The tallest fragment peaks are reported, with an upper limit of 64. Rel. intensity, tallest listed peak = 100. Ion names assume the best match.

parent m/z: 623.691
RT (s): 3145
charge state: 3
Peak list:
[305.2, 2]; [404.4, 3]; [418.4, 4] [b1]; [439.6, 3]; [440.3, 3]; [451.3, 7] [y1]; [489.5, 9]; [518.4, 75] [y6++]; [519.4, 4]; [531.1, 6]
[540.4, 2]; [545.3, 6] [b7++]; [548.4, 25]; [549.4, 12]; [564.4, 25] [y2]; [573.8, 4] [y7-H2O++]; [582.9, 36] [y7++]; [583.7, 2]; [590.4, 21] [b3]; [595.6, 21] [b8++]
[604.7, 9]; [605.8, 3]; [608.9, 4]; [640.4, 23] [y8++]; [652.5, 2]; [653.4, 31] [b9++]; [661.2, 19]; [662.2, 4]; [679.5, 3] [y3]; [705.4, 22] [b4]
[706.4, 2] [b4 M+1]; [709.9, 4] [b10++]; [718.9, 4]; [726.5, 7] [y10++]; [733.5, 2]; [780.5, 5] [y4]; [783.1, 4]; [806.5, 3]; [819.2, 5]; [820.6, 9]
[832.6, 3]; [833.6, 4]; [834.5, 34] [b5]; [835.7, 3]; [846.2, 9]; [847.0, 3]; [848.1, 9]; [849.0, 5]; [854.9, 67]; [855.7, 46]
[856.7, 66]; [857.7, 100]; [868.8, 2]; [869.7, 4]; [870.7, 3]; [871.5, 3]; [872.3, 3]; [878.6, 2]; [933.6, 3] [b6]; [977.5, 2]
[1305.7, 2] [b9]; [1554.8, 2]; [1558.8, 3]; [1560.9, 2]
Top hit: (tmtpro)-LGDDEVRTDLK(tmtpro)
Estimated probability: 99%
PTMs: a TMTpro tag on the N-terminus and a TMTpro tag on K11 | Calculated monoisotopic mass: 1868.0500 Da | Explained intensity: 41% | Species: Homo sapiens | Stretches of unproven order: G2-D3

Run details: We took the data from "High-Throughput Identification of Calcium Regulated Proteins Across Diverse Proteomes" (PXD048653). The sample was obtained from Homo sapiens. The sample: strain: HEK293T; material: cell lysate, soluble fraction after heating; treatment: thermal gradient 42-62 °C (PISA); fraction: 2. Peptides were generated by digestion with trypsin. Measured on Orbitrap Eclipse (CID). Low-resolution MS/MS; allow 0.5 m/z on fragment masses.